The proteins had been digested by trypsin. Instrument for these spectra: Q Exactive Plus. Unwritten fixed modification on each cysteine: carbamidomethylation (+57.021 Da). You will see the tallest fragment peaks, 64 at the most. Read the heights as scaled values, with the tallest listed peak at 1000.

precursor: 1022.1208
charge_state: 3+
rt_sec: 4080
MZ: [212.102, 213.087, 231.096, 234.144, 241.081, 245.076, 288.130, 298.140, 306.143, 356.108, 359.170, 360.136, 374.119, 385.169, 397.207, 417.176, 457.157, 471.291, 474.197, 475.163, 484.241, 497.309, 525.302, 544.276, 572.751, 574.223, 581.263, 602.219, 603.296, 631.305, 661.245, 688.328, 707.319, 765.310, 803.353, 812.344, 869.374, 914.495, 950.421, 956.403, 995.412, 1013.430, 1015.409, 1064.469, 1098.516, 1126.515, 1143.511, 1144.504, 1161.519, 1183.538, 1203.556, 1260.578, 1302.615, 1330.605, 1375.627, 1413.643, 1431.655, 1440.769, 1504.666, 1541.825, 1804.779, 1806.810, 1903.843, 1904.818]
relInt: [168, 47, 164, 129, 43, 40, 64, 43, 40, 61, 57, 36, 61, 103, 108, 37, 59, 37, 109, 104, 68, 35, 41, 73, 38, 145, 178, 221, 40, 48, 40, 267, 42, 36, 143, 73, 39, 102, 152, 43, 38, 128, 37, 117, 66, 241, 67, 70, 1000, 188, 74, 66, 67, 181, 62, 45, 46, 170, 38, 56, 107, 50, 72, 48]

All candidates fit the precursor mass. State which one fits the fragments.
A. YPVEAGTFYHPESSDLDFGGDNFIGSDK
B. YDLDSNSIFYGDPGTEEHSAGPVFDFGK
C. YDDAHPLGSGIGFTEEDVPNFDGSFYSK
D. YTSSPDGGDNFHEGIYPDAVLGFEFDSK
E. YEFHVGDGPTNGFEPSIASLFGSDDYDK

Best fit: C
Matched b and y ions: 1 for A, 0 for B, 24 for C, 2 for D and 1 for E.

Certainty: almost certain, 99%
Fragment assignments:
1161.519: y10
688.328: y6
1126.515: b11
602.219: b5
1183.538: b12
1330.605: b13
581.263: y10(2+)
212.102: internal PN
231.096: internal TE
950.421: y8
574.223: a5
803.353: y7
234.144: y2
1013.430: b10
1064.469: y9
474.197: internal PNFD
397.207: y3
1804.779: b17
475.163: internal TEED
544.276: y4
812.344: b7
1903.843: b18
1144.504: y10-NH3
1302.615: a13
1143.511: y10-H2O
1098.516: a11
1260.578: y11
1375.627: y12
356.108: internal EED-H2O
374.119: internal EED
359.170: internal PNF
631.305: y5
213.087: internal TE-H2O
1431.655: b14
1413.643: b14-H2O
956.403: b9
707.319: b14-H2O(2+)
525.302: internal PLGSGI
245.076: internal ED
306.143: internal GFT
869.374: b8
572.751: y10-NH3(2+)
995.412: b10-H2O
1504.666: y13
360.136: internal TEE